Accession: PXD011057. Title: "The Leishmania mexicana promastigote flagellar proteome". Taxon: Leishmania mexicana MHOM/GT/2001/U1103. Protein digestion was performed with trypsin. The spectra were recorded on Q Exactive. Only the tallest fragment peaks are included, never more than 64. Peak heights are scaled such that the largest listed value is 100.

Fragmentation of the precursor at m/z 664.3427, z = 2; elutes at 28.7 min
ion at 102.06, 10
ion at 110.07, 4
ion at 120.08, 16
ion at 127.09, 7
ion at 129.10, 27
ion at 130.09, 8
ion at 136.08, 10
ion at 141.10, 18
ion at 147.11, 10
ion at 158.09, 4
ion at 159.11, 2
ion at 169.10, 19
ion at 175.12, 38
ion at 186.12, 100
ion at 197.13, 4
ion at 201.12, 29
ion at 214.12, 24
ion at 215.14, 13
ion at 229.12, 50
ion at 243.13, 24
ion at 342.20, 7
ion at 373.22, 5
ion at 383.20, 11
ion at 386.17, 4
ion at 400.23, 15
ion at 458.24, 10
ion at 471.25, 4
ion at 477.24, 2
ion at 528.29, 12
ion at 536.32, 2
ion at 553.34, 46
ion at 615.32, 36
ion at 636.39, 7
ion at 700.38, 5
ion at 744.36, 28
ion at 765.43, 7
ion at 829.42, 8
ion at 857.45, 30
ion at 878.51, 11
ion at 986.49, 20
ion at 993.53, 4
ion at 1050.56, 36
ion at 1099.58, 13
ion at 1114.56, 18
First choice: VELELESGAPQR
Confidence in the match: fairly confident
Modifications: none
Theoretical neutral mass: 1326.6779 Da
Precursor error: -5.3 ppm
Explained intensity: 41%
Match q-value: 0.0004
Taxon: Leishmania mexicana
Residues the ladder does not order: V1-E2, G8-A9, P10-Q11
Fragment matches: y1 175.12, y3 400.23, y5 528.29, y6 615.32, y7 744.36, y8 857.45, y9 986.49, y10 1099.58, b2 229.12, b3 342.20, b4 471.25, y1-NH3 158.09, y3-NH3 383.20, a2 201.12, Imm-E 102.06